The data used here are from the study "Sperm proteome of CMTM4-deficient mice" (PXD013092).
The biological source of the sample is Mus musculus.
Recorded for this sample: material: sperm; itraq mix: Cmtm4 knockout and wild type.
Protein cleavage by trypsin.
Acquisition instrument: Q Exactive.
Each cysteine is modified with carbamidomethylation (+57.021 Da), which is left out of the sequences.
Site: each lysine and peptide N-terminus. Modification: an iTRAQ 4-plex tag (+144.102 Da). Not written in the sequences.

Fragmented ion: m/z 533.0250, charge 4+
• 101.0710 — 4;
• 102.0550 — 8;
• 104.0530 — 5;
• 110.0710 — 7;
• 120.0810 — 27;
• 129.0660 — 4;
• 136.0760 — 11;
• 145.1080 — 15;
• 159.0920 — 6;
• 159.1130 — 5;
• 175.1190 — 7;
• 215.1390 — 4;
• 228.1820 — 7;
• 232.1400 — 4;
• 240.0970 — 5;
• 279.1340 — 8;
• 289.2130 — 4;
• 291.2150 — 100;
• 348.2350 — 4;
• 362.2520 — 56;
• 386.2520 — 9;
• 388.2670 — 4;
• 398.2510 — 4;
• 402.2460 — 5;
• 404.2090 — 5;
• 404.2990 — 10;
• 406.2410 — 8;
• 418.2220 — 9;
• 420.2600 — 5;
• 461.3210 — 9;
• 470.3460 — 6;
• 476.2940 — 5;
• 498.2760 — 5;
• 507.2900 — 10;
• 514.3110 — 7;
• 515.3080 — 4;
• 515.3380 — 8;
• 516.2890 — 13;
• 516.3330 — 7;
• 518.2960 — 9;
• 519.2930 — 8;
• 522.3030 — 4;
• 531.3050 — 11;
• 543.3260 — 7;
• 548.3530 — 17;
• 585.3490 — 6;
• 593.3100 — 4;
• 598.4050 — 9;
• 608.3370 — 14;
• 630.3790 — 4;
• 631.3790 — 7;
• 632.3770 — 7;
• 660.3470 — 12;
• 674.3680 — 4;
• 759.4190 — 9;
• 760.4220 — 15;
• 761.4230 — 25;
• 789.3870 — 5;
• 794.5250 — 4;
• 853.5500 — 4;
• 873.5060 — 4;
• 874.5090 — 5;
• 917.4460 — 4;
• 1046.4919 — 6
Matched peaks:
ion	m/z
y1	291.2150
y2	362.2520
y3	461.3210
y4	548.3530
b1	232.1400
b2	418.2220
b3	531.3050
b4	660.3470
b5	789.3870
b6	917.4460
b7	1046.4919
Q immonium	101.0710
E immonium	102.0550
M immonium	104.0530
F immonium	120.0810
W immonium	159.0920
whole tag	145.1080
Ranked matches:
1. SWIEEQEMGSFLSVAK (firm)
Calculated monoisotopic mass: 2128.0754 Da
Precursor error: -2.1 ppm
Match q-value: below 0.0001
Protein match: Cytosol aminopeptidase (Lap3, Q9CPY7)
Organism: Mus musculus
Stretches of unproven order: M8-L12